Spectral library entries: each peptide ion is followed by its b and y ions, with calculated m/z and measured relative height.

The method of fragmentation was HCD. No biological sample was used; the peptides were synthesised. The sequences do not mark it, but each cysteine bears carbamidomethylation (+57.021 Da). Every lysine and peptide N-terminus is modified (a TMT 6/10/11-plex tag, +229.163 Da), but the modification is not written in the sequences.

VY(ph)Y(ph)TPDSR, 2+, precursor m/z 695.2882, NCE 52
175.119/44 [y1+] | 262.151/100 [y2+] | 329.239/34 [b1+] | 377.178/2 [y3+] | 474.231/8 [y4+]
572.268/23 [b2+] | 575.278/2 [y5+] | 815.298/4 [b3+]

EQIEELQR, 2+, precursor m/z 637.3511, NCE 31
175.119/67 [y1+] | 303.178/7 [y2+] | 359.213/39 [b1+] | 416.262/59 [y3+] | 487.271/29 [b2+]
545.304/38 [y4+] | 600.355/33 [b3+] | 674.347/17 [y5+] | 729.398/61 [b4+] | 787.431/17 [y6+]
858.441/100 [b5+] | 915.489/33 [y7+] | 971.525/43 [b6+] | 1099.583/36 [b7+]

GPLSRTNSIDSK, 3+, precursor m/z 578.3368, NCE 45
287.192/51 [b1+] | 370.734/7 [b5++] | 376.276/41 [y1+] | 384.244/8 [b2+] | 463.308/100 [y2+]
478.280/4 [b7++] | 497.328/51 [b3+] | 521.796/6 [b8++] | 575.325/2 [y8++] | 578.335/76 [y3+]
584.361/29 [b4+] | 635.851/23 [b10++] | 679.367/2 [b11++] | 691.419/12 [y4+] | 723.909/2 [y11++]
778.451/13 [y5+] | 892.494/9 [y6+] | 993.541/8 [y7+] | 1042.584/12 [b8+] | 1270.695/4 [b10+]